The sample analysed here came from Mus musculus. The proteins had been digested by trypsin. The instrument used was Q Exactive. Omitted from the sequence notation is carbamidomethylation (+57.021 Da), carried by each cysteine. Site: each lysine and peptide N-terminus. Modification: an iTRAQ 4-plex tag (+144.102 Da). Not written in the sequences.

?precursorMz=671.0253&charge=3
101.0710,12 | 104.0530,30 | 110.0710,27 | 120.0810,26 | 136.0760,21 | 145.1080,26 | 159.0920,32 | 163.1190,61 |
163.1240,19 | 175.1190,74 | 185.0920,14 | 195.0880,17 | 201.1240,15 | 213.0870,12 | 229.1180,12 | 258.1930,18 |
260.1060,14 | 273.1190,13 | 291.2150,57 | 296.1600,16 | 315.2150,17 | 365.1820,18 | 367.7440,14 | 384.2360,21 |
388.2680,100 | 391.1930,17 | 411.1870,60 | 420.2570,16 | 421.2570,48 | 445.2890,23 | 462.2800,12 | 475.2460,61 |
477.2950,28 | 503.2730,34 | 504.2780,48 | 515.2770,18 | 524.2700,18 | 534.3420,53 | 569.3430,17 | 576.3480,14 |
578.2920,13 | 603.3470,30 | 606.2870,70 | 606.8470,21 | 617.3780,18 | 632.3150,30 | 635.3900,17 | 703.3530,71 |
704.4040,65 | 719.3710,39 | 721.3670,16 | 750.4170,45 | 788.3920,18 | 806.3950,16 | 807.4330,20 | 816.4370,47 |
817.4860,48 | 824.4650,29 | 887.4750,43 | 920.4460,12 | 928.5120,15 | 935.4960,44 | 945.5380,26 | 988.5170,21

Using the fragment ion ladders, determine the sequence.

The precursor's neutral mass is 2010.054 Da, given m/z 671.0253 and charge 3+.

Reading the y ions from the C-terminus, with water plus a proton (19.018) as the start:
y1 175.1190: +156.1012 = R
y3 391.1930: +216.0740 = a gap that may be D + T, or E + S (this step gives no order)
y4 504.2780: +113.0850 = L/I
y5 603.3470: +99.0690 = V
y7 817.4860: +214.1390 = a gap that may be L/I + T (this step gives no order)
y8 945.5380: +128.0520 = Q
What remains between the final y ion and the whole peptide (MH+)? 1065.52 = a gap (residues unknown)

With a proton (1.007) as the starting point, the b ladder from the N-terminus reads:
b1 258.1930: +257.1857 = L/I with the terminal +144.10
b2 421.2570: +163.0640 = Y
b3 534.3420: +113.0850 = L/I
b4 635.3900: +101.0480 = T
b5 750.4170: +115.0270 = D
b6 807.4330: +57.0160 = G
b7 935.4960: +128.0630 = Q

Joining the ladders at b 935.4960 and y 945.5380: 131.03 = M

So far the sequence reads LYLTDGQMQ<gap 214.1390>VL<gap 216.0740>R, with masses in place of the unread parts. I and L are not distinguished.

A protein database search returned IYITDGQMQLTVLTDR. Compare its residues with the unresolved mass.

LT accounts for the 214.1390 gap (calc. 214.132).
TD accounts for the 216.0740 gap (calc. 216.075).
Whole peptide: calculated 2010.058 Da, measured 2010.054.

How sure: very strong, 99%
What each peak is: 101.0710 imm(Q); 104.0530 imm(M); 136.0760 imm(Y); 145.1080 intact tag; 175.1190 y1; 258.1930 b1; 273.1190 y2-NH3; 391.1930 y3; 421.2570 b2; 504.2780 y4; 534.3420 b3; 603.3470 y5; 617.3780 b4-H2O; 635.3900 b4; 750.4170 b5; 807.4330 b6; 817.4860 y7; 928.5120 y8-NH3; 935.4960 b7; 945.5380 y8